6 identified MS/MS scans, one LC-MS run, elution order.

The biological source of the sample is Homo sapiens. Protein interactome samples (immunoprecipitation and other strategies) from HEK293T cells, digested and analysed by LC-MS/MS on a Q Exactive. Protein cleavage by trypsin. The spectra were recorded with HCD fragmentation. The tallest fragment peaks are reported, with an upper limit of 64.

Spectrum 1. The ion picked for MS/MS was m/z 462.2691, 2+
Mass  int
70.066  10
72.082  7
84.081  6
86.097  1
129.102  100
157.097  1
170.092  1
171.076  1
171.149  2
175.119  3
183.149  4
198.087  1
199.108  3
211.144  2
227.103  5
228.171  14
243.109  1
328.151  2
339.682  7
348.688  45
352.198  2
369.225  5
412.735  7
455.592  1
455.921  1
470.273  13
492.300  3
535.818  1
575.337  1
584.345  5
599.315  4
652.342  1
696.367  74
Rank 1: VKPETPPR (0.99)
Elemental formula: C41H70N12O12
Explained peaks:
70.066 Imm-P
72.082 Imm-V
84.081 Imm-K-NH3
175.119 y(1)
199.108 internal TP
211.144 b(2)-NH3
227.103 internal PE
228.171 b(2)
328.151 internal PET
339.682 y(6)-H2O++
348.688 y(6)++
352.198 y(3)-NH3
369.225 y(3)
412.735 y(7)++
470.273 y(4)
599.315 y(5)
696.367 y(6)

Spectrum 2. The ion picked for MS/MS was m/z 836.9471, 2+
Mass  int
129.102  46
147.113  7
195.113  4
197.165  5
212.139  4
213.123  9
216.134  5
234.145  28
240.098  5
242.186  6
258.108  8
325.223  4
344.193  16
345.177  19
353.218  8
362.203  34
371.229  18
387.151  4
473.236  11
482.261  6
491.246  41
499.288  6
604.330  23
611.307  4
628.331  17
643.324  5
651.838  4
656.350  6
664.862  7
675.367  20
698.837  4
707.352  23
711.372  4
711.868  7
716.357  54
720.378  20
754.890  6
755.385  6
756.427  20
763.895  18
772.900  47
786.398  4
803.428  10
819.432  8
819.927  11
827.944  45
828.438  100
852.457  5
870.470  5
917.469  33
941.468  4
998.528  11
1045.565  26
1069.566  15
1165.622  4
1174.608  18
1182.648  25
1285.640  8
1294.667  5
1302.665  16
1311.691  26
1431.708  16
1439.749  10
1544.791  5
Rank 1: KIEQEKNQALEQSK (0.99)
Elemental formula: C70H121N21O26
Explained peaks:
129.102 y(1)-H2O
147.113 y(1)
216.134 y(2)-H2O
234.145 y(2)
240.098 internal EQ-H2O
242.186 b(2)
258.108 internal EQ
344.193 y(3)-H2O
345.177 y(3)-NH3
353.218 b(3)-H2O
362.203 y(3)
371.229 b(3)
387.151 internal EQE
473.236 y(4)-H2O
482.261 b(4)-NH3
491.246 y(4)
499.288 b(4)
604.330 y(5)
611.307 b(5)-NH3
628.331 b(5)
643.324 y(11)-NH3++
651.838 y(11)++
656.350 b(11)++
675.367 y(6)
707.352 y(12)-H2O++
711.372 b(12)-H2O++
711.868 b(12)-NH3++
716.357 y(12)++
720.378 b(12)++
754.890 b(13)-H2O++
755.385 b(13)-NH3++
756.427 b(6)
763.895 b(13)++
772.900 y(13)++
786.398 y(7)-NH3
803.428 y(7)
827.944 precursor-H2O++
828.438 precursor-NH3++
852.457 b(7)-H2O
870.470 b(7)
917.469 y(8)
998.528 b(8)
1045.565 y(9)
1069.566 b(9)
1165.622 b(10)-NH3
1174.608 y(10)
1182.648 b(10)
1285.640 y(11)-NH3
1294.667 b(11)-NH3
1302.665 y(11)
1311.691 b(11)
1431.708 y(12)
1439.749 b(12)
1544.791 y(13)

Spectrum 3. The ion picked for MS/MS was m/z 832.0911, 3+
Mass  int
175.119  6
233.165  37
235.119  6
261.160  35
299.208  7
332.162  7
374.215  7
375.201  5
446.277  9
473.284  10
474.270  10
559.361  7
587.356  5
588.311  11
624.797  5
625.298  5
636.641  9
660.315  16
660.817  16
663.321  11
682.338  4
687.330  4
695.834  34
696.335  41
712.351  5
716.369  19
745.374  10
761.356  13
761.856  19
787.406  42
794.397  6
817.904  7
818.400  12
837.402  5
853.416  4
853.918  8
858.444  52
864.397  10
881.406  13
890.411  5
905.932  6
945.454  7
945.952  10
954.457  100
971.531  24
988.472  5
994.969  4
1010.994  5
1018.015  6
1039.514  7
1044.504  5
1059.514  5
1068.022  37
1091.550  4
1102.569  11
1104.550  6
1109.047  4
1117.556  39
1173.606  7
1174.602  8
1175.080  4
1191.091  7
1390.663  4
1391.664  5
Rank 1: IFVGGIPHNC[+57.0215]GETELREYFKK (0.90)
Elemental formula: C113H172N30O32S
Explained peaks:
233.165 a(2)
261.160 b(2)
446.277 a(5)
474.270 b(5)
559.361 a(6)
587.356 b(6)
712.351 y(18)+++
745.374 y(19)+++
794.397 y(20)+++
837.402 y(13)++
905.932 y(14)++
945.454 y(15)-H2O++
945.952 y(15)-NH3++
954.457 y(15)++
1010.994 y(16)++
1039.514 y(17)++
1059.514 y(18)-NH3++
1068.022 y(18)++
1109.047 y(19)-NH3++
1117.556 y(19)++
1191.091 y(20)++

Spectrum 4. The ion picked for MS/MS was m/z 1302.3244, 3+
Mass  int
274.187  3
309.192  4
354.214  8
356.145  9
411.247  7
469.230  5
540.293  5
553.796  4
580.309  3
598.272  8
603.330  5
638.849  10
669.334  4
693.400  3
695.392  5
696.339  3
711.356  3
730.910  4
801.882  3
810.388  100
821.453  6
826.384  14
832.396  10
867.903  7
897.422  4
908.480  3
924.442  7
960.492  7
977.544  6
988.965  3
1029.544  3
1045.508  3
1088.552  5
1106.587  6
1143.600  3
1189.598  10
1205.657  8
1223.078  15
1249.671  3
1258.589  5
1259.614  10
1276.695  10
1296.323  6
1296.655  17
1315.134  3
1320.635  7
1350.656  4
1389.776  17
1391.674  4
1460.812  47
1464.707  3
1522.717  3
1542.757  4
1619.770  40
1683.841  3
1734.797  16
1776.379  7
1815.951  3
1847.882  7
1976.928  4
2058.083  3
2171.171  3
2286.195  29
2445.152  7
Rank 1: KGPAPELQGVEVALAPEELELDPMAMTQKYEEHVR (0.99)
Elemental formula: C171H274N44O56S2
Explained peaks:
274.187 y(2)
354.214 b(4)
356.145 internal PEE
411.247 y(3)
469.230 internal PEEL
540.293 y(4)
553.796 b(11)++
580.309 b(6)
598.272 internal PEELE
603.330 b(12)++
638.849 b(13)++
669.334 y(5)
693.400 b(7)
695.392 b(14)++
696.339 y(11)++
711.356 internal PEELEL
730.910 b(15)++
801.882 y(13)-NH3++
810.388 y(13)++
821.453 b(8)
832.396 y(6)
867.903 y(14)++
908.480 b(18)++
924.442 y(15)++
960.492 y(7)
977.544 b(10)
988.965 y(16)++
1029.544 b(20)++
1045.508 y(17)++
1088.552 y(8)
1106.587 b(11)
1143.600 b(22)++
1189.598 y(9)
1205.657 b(12)
1223.078 y(20)++
1258.589 y(21)++
1276.695 b(13)
1296.323 precursor-H2O+++
1296.655 precursor-NH3+++
1315.134 y(22)++
1320.635 y(10)
1350.656 y(23)++
1389.776 b(14)
1391.674 y(11)
1460.812 b(15)
1464.707 y(25)++
1522.717 y(12)
1542.757 y(27)++
1619.770 y(13)
1734.797 y(14)
1776.379 y(31)++
1815.951 b(18)
1847.882 y(15)
1976.928 y(16)
2058.083 b(20)
2171.171 b(21)
2286.195 b(22)
2445.152 y(20)

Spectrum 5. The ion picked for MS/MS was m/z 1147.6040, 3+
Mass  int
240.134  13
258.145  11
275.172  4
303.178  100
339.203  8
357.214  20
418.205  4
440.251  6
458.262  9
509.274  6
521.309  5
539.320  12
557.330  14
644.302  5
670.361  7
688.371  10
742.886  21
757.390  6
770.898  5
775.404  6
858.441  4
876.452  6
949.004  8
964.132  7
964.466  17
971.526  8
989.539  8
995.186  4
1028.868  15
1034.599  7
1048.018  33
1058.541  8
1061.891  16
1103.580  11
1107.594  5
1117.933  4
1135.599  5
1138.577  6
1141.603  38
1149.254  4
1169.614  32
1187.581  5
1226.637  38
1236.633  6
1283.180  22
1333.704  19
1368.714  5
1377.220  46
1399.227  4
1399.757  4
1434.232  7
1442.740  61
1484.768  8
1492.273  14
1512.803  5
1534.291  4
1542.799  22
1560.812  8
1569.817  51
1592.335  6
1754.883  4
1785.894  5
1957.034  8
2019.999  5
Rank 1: EKVTVMSTINPTKDLLADLIGC[+57.0215]QRLPEDQR (0.99)
Elemental formula: C146H250N42O49S2
Explained peaks:
240.134 b(2)-H2O
258.145 b(2)
303.178 y(2)
339.203 b(3)-H2O
357.214 b(3)
418.205 y(3)
440.251 b(4)-H2O
458.262 b(4)
539.320 b(5)-H2O
557.330 b(5)
644.302 y(5)
670.361 b(6)-H2O
688.371 b(6)
742.886 y(12)++
757.390 y(6)
775.404 b(7)
858.441 b(8)-H2O
876.452 b(8)
949.004 y(16)++
971.526 b(9)-H2O
989.539 b(9)
1028.868 y(27)+++
1061.891 y(28)+++
1103.580 b(10)
1141.603 precursor-H2O+++
1169.614 y(20)++
1226.637 y(21)++
1283.180 y(22)++
1333.704 y(23)++
1368.714 y(24)-NH3++
1377.220 y(24)++
1434.232 y(25)-NH3++
1442.740 y(25)++
1484.768 y(12)
1492.273 y(26)++
1534.291 y(27)-NH3++
1542.799 y(27)++
1560.812 b(28)-H2O++
1569.817 b(28)++
1592.335 y(28)++
1957.034 b(18)

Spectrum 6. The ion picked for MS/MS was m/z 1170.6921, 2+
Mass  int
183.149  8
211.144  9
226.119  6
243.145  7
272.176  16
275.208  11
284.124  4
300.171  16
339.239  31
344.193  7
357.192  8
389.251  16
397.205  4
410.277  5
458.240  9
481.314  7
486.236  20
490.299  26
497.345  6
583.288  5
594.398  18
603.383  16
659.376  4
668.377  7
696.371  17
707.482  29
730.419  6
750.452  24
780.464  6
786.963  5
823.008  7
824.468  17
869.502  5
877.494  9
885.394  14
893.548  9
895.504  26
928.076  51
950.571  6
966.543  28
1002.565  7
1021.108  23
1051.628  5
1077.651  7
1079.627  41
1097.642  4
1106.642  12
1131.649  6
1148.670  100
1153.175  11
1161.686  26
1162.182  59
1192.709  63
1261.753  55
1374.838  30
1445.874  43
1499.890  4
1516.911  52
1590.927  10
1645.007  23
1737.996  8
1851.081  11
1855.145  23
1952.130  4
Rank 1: WLGEPIKAAILPTSIFLTNKK (0.99)
Elemental formula: C112H182N26O28
Explained peaks:
183.149 internal PI-CO
211.144 internal PI
243.145 internal NK
272.176 a(2)
275.208 y(2)
284.124 internal GEP
300.171 b(2)
339.239 internal PIK
344.193 internal TNK
357.192 b(3)
389.251 y(3)
410.277 internal PIKA
458.240 a(4)
481.314 internal PIKAA
486.236 b(4)
490.299 y(4)
583.288 b(5)
594.398 internal PIKAAI
603.383 y(5)
659.376 internal PTSIFL
668.377 a(6)
696.371 b(6)
730.419 b(14)-H2O++
750.452 y(6)
786.963 b(15)-H2O++
823.008 y(15)++
824.468 b(7)
869.502 b(16)++
877.494 b(8)-H2O
895.504 b(8)
928.076 y(17)++
950.571 y(8)
966.543 b(9)
1021.108 y(19)++
1051.628 a(10)
1077.651 y(20)++
1079.627 b(10)
1097.642 b(20)++
1131.649 y(10)-NH3
1148.670 y(10)
1161.686 precursor-H2O++
1162.182 precursor-NH3++
1192.709 b(11)
1261.753 y(11)
1374.838 y(12)
1445.874 y(13)
1499.890 y(14)-NH3
1516.911 y(14)
1590.927 b(15)
1645.007 y(15)
1737.996 b(16)
1851.081 b(17)
1855.145 y(17)
1952.130 b(18)